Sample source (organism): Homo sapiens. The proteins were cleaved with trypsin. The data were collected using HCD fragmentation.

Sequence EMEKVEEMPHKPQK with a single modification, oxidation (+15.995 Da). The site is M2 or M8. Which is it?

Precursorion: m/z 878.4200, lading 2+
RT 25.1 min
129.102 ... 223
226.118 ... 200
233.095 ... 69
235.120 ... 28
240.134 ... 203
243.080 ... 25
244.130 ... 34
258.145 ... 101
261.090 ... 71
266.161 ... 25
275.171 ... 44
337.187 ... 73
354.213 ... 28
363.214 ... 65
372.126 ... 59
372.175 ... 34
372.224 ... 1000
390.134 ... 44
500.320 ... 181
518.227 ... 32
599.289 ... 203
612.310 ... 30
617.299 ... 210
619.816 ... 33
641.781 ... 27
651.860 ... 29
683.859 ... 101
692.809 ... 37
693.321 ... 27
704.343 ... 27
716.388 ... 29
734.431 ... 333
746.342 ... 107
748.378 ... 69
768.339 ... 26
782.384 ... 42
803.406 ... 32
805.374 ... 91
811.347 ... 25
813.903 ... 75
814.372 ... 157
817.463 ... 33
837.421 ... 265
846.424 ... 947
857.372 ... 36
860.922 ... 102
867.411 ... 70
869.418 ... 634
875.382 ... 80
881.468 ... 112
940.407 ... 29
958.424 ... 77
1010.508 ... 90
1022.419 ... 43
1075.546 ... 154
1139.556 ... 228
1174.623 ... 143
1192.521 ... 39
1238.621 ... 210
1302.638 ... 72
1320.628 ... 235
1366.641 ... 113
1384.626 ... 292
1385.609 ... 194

With the modification at M8, the peptide reads EMEKVEEM(ox)PHKPQK. Ion(s) b5 at 617.299, y9 at 1139.556 and y10 at 1238.621: match for M8, no match for M2.

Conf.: fairly high
Peak assignments: 129.102 [y1-H2O] | 226.118 [internal PQ] | 233.095 [a2] | 235.120 [internal PH] | 243.080 [b2-H2O] | 258.145 [y2-NH3] | 261.090 [b2] | 266.161 [internal HK] | 275.171 [y2] | 354.213 [y3-H2O] | 363.214 [internal PHK] | 372.126 [b3-H2O] | 372.224 [y3] | 390.134 [b3] | 500.320 [y4] | 518.227 [b4] | 599.289 [b5-H2O] | 617.299 [b5] | 619.816 [y10²⁺] | 651.860 [y11-CH4SO²⁺] | 683.859 [y11²⁺] | 692.809 [b11²⁺] | 716.388 [y12-CH4SO²⁺] | 734.431 [y6] | 746.342 [b6] | 748.378 [y12²⁺] | 805.374 [b13²⁺] | 813.903 [y13²⁺] | 817.463 [y7-CH4SO] | 846.424 [prec-CH4SO²⁺] | 857.372 [b7-H2O] | 869.418 [prec-H2O²⁺] | 875.382 [b7] | 881.468 [y7] | 958.424 [b8-CH4SO] | 1010.508 [y8] | 1022.419 [b8] | 1139.556 [y9] | 1174.623 [y10-CH4SO] | 1238.621 [y10] | 1320.628 [b11-CH4SO] | 1384.626 [b11]